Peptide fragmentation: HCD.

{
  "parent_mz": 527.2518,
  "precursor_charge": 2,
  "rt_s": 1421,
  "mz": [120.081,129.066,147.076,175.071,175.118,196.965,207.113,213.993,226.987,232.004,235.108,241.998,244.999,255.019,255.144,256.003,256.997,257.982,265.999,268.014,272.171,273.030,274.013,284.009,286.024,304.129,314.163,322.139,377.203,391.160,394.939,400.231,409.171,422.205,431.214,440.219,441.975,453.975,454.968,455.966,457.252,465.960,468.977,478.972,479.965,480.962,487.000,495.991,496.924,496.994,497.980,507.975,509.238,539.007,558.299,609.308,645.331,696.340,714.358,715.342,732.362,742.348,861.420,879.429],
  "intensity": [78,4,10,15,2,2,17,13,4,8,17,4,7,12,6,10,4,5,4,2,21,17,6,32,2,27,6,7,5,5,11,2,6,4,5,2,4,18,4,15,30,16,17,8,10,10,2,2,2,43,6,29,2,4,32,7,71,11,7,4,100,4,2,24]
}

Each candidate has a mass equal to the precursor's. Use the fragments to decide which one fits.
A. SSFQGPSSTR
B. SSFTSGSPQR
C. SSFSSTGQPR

Option C, SSFSSTGQPR. Looking at matched b and y ions, we get 6 for A, 7 for B and 12 for C.

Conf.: confident, 99%
Assignments: 120.08 (immonium F); 147.08 (a2); 175.07 (b2); 175.12 (y1); 207.11 (SF-28 internal); 235.11 (SF internal); 255.14 (y2-17); 272.17 (y2); 304.13 (b3-18); 314.16 (y6-18(2+)); 322.14 (b3); 391.16 (b4-18); 400.23 (y3); 409.17 (b4); 431.21 (y8-18(2+)); 440.22 (y8(2+)); 457.25 (y4); 558.30 (y5); 645.33 (y6); 714.36 (y7-18); 715.34 (y7-17); 732.36 (y7); 861.42 (y8-18); 879.43 (y8)